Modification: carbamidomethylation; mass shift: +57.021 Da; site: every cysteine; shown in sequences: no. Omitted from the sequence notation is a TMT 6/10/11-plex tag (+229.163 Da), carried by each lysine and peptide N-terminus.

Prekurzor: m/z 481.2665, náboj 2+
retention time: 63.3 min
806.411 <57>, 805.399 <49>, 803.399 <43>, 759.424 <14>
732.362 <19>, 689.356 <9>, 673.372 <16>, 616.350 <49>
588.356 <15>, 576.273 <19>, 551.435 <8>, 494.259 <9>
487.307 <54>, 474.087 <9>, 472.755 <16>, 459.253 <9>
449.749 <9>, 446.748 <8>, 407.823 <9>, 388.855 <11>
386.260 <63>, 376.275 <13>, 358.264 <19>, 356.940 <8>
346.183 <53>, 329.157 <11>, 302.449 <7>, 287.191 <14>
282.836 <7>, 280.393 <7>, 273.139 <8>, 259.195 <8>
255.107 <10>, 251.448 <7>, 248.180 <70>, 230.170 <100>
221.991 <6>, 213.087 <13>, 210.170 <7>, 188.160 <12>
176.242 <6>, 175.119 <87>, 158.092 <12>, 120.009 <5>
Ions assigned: 175.119 [y1 +R], 346.183 [y3 +GN], 576.273 [y5 +TE], 287.191 [b1 +G], 386.260 [b2 +V], 487.307 [b3 +T], 616.350 [b4 +E], 673.372 [b5 +G], 158.092 [y1-NH3], 329.157 [y3-NH3], 259.195 [a1], 358.264 [a2], 588.356 [a4], 472.755 [p-NH3++], 230.170 [whole tag]
Proposed peptides:
1) GVTEGNR 95%
Molecular formula: C36[13C]4H69N12[15N]O14 | Error: -0.7 ppm | Matched intensity: 54% | Protein: SPATS2-like protein (SPATS2L, Q9NUQ6) | Location: 146-152 | Protein's organism: Homo sapiens | Precursor neutral mass: 960.518 Da | Stretches of unproven order: none

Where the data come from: The sample comes from Homo sapiens. Experimental condition: material: lung tissue; clinical group: never-smoker lung adenocarcinoma without EGFR or ALK alteration; extract: tryptic peptides, high-pH reversed-phase fraction, global proteome; fraction: 19. The digestion used trypsin. Fragmentation: HCD; instrument: Q Exactive.